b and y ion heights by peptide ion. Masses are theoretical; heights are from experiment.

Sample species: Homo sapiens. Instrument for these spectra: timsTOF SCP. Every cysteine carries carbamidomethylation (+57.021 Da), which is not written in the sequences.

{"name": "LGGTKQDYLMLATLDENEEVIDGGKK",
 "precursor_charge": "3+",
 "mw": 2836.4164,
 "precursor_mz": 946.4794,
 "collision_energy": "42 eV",
 "MZ": [228.134,332.229,389.251,457.277,488.759,504.278,585.336,610.821,646.339,700.362,865.944,1069.538,1088.558,1107.550,1111.038,1220.634,1445.712],
 "h": [39,48,89,91,49,71,8,100,74,80,86,79,27,48,47,11,8],
 "assignment": ["b3","y3","y4","b5","b9++","y5","b6","b11++","b12++","b7","y16++","y19++","y10","b10","b20++","b11","y13"]}

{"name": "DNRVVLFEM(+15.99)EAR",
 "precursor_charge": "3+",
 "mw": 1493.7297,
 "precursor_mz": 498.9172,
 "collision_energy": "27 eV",
 "MZ": [485.247,584.315,651.277,697.399,844.468,973.510],
 "h": [100,76,54,50,88,53],
 "assignment": ["b4","b5","y5","b6","b7","b8"]}

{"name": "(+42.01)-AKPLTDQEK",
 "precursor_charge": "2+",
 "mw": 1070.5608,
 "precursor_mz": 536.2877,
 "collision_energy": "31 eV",
 "MZ": [242.150,339.203,404.214,452.287,519.241,553.334,620.289,668.361,733.373,796.420,830.425,925.463],
 "h": [27,18,33,30,29,23,30,20,41,12,100,18],
 "assignment": ["b2","b3","y3","b4","y4","b5","y5","b6","y6","b7","y7","b8"]}